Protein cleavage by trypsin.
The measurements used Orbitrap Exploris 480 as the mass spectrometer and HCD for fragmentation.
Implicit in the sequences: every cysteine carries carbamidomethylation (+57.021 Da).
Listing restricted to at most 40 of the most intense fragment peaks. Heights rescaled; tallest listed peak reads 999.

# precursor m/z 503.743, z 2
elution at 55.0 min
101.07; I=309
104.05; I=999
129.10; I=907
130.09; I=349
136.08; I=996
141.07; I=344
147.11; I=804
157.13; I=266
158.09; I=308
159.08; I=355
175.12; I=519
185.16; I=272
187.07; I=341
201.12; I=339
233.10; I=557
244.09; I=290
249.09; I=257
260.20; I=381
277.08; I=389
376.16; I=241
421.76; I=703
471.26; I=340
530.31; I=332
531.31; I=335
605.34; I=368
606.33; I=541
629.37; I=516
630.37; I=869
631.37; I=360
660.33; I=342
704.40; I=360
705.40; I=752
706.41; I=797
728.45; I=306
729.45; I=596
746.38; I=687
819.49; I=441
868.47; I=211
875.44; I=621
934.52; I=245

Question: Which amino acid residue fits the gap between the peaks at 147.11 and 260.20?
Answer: Taking the difference yields 113.09, in agreement with leucine or isoleucine (L/I), residue mass 113.08.

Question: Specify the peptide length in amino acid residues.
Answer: It contains 8 residues.

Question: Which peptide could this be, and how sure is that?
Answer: MEDLEELK (very strong, 99%)

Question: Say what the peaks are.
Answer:
104.05 → imm. M
129.10 → y1-H2O
147.11 → y1
875.44 → y7
233.10 → a2
260.20 → y2
631.37 → y5
130.09 → y1-NH3

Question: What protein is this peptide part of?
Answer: Methylmalonyl-CoA mutase small subunit (mutA, A0A412YDB6, Bacteroides intestinalis), residues 53 to 60.

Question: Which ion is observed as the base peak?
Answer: m/z 104.05 is labelled imm. M, which refers to the immonium ion of methionine.

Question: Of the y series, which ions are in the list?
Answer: y1, y2, y5 and y7.

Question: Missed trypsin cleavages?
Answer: Missed sites: 0.